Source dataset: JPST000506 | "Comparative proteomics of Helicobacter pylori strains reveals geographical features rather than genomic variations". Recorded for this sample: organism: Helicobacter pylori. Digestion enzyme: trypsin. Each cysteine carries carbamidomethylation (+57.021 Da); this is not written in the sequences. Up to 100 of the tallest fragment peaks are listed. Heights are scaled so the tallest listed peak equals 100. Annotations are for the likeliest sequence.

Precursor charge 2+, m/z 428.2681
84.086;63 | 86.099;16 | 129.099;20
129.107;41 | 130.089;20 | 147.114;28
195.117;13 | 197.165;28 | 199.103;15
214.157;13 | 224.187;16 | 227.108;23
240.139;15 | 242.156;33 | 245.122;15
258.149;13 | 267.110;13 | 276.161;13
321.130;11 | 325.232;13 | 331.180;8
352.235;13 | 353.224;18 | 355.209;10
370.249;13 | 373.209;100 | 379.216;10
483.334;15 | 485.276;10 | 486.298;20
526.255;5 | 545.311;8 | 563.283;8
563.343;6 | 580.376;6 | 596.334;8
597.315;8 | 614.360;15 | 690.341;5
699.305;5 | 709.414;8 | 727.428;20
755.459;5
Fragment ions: 147.11 (y1), 373.21 (y3), 486.30 (y4), 614.36 (y5), 727.43 (y6), 370.25 (b3), 483.33 (b4), 580.38 (b5), 709.41 (b6), 355.21 (b6^2), 258.15 (y2-H2O), 596.33 (y5-H2O), 597.32 (y5-NH3), 352.24 (b3-H2O), 353.22 (b3-NH3), 86.10 (imm. L/I)
Proposed peptide: KIQIPEK (99%)
PTMs: none | Chemical formula: C39H70N10O11 | Theoretical neutral mass: 854.5226 Da | Bond coverage: 6 of 6 | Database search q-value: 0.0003 | Protein: Putative peptidyl-prolyl cis-trans isomerase jhp_0161 (jhp_0161, Q9ZMQ7) | Protein's organism: Helicobacter pylori | Order taken from the database: none